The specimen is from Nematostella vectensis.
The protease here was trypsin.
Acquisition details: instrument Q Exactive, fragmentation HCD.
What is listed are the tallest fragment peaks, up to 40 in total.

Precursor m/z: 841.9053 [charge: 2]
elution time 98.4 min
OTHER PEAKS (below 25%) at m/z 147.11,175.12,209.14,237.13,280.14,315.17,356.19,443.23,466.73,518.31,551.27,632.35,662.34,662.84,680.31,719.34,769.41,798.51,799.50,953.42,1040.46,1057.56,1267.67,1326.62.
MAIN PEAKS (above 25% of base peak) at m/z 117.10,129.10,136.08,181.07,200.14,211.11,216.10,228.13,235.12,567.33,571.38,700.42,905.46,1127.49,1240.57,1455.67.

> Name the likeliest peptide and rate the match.
VQSQISSC(cam)IEC(cam)LMK (0.90)

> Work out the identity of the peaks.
[(147.11, "y1"), (551.27, "y4"), (680.31, "y5"), (953.42, "y7"), (1040.46, "y8"), (1127.49, "y9"), (1240.57, "y10"), (1455.67, "y12"), (228.13, "b2"), (315.17, "b3"), (443.23, "b4"), (129.10, "y1-H2O"), (719.34, "y12-H2O^2+"), (211.11, "b2-NH3"), (200.14, "a2"), (216.10, "int QS")]